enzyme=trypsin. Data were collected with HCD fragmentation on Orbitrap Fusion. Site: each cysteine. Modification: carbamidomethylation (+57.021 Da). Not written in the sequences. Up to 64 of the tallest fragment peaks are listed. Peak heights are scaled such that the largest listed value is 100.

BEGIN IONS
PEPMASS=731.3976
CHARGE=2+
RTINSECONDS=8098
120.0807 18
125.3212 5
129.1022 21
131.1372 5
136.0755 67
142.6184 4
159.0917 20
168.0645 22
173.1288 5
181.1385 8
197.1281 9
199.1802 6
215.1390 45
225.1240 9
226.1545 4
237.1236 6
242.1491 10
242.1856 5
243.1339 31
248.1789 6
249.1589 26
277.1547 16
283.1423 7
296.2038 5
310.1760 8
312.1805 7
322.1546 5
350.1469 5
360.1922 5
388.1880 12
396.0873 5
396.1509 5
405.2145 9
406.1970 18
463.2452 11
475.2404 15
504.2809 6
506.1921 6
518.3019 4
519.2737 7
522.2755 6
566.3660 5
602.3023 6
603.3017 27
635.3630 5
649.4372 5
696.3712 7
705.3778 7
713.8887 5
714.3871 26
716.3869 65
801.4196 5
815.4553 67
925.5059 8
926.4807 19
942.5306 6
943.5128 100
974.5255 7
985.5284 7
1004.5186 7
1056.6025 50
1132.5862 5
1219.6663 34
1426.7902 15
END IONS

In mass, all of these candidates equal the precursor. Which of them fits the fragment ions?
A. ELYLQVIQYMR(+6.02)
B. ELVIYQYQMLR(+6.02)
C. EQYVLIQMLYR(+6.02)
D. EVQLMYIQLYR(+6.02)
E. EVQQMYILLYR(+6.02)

The answer is A.

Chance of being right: 0.99
Fragment ions:
ion	m/z
y1	181.14
y2	312.18
y3	475.24
y4	603.30
y5	716.39
y6	815.46
y7	943.51
y8	1056.60
y9	1219.67
b2	243.13
b3	406.20
b4	519.27
y7-NH3	926.48
b2-H2O	225.12
b3-H2O	388.19
a2	215.14
int(LQ)	242.15
int(LY-CO)	249.16
int(LY)	277.15
int(YLQ)	405.21
int(YLQV)	504.28
imm Y	136.08